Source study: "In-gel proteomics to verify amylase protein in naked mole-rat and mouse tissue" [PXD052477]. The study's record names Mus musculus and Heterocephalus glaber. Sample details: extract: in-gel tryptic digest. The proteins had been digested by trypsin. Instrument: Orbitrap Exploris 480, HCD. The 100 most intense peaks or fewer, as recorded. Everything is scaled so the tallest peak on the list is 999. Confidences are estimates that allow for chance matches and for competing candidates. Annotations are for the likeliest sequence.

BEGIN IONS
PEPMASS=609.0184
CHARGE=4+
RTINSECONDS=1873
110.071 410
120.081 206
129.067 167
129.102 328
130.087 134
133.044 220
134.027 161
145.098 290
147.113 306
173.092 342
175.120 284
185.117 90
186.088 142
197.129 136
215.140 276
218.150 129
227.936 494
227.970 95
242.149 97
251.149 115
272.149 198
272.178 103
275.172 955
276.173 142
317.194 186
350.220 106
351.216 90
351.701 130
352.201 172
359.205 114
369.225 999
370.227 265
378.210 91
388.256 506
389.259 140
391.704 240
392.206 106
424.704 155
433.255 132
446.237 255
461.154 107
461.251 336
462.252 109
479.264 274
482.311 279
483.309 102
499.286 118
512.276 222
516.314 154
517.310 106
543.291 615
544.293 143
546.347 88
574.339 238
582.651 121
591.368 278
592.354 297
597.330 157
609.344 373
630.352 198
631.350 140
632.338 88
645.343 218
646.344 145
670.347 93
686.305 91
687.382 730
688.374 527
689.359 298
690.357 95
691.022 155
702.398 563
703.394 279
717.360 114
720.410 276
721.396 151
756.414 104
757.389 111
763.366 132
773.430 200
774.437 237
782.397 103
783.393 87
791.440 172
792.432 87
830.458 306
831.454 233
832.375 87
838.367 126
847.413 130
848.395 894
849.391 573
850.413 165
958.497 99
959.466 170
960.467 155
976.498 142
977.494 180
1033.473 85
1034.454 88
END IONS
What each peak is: Imm-F 120.081, y1 175.120, y5++ 272.149, y3 317.194, y4 446.237, y5 543.291, y5 13C 544.293, y7 717.360, y8 832.375
Best candidate: GREFYM[+15.9949]KDM[+15.9949]YTFDSSPEAAR 0.90
Modified residues: oxidation on M6 and oxidation on M9
Molecular formula: C105H153N27O36S2
Calculated monoisotopic mass: 2432.0413 Da
Matched intensity: 9%
Backbone bonds with an ion: 6 of 19
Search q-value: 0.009
Species: Heterocephalus glaber
Neutral mass: 2432.044 Da
Order not shown by the fragments: G1-F12